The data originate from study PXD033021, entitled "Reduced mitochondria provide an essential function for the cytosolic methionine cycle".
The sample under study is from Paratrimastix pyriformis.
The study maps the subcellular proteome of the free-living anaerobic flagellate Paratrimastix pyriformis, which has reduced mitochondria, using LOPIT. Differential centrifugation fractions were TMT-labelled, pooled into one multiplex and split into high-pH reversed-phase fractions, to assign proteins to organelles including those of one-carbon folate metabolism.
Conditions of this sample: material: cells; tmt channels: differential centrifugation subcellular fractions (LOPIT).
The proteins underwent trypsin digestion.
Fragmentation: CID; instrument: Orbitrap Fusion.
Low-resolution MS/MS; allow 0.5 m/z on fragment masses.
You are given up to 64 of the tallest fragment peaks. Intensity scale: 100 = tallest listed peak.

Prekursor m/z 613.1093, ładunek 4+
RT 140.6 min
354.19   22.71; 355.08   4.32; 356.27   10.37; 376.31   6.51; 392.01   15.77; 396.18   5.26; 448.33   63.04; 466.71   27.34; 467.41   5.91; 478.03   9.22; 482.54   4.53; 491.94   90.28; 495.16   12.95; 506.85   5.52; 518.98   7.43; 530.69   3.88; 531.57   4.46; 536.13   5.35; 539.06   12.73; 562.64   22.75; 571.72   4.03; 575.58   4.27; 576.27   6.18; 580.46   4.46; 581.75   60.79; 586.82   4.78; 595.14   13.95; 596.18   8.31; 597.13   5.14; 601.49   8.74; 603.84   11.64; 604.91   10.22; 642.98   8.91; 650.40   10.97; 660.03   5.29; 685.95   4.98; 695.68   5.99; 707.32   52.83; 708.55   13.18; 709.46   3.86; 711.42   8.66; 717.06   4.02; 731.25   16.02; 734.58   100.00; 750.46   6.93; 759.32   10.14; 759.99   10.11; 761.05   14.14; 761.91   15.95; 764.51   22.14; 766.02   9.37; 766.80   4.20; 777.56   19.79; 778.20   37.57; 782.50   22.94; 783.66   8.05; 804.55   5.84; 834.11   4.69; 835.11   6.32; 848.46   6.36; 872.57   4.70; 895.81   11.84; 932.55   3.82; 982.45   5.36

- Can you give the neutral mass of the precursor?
  Mass (neutral) 2448.408 Da, computed as (m/z − 1.00728) × 4.

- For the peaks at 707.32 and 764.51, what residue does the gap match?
  Delta = 57.19; match: glycine (G) (residue mass 57.02).

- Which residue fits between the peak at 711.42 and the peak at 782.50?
  A gap of 71.08 fits alanine (A), residue mass 71.04.

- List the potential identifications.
  [+229.1629]-LAILAAISPAPAAAGPAGPPSGPPR (confidence 99%)

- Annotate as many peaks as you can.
  y7++ at 354.19, b7++ at 448.33, b8++ at 491.94, y15++ at 650.40, b12++ at 660.03, y16++ at 685.95, y7+ at 707.32, b5+ at 711.42, b14++ at 731.25, y17++ at 734.58, y8+ at 764.51, y18++ at 778.20, b6+ at 782.50, b6+ isotope at 783.66, b7+ at 895.81, y10+ at 932.55